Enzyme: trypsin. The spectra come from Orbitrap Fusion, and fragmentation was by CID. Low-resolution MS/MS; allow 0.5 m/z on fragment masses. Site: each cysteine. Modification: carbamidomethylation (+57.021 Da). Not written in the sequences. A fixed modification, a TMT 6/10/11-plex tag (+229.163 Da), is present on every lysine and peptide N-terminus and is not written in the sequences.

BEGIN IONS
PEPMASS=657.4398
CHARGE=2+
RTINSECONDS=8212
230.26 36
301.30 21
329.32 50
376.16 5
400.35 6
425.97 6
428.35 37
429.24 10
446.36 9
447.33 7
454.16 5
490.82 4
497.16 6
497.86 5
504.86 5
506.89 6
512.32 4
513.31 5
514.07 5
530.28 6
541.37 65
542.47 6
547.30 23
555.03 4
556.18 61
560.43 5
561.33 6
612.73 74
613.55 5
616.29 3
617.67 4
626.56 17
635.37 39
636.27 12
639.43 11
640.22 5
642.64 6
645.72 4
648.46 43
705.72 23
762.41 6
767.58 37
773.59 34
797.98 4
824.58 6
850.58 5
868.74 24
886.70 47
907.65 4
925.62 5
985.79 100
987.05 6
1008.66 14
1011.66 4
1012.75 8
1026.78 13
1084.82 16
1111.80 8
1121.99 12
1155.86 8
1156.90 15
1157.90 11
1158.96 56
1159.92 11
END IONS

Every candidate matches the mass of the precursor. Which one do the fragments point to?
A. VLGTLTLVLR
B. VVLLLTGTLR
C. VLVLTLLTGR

B. Matched b and y ions: 4 for A, 12 for B and 6 for C.

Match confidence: confident, 99%
Identified fragments: 446.36 y4 | 547.30 y5 | 773.59 y7 | 886.70 y8 | 985.79 y9 | 329.32 b1 | 428.35 b2 | 541.37 b3 | 767.58 b5 | 868.74 b6 | 925.62 b7 | 1026.78 b8 | 530.28 y5-17 | 850.58 b6-18 | 907.65 b7-18 | 1008.66 b8-18 | 301.30 a1 | 400.35 a2 | 626.56 a4 | 1111.80 a9 | 648.46 p-18^2+ | 429.24 b2 isotope | 542.47 b3 isotope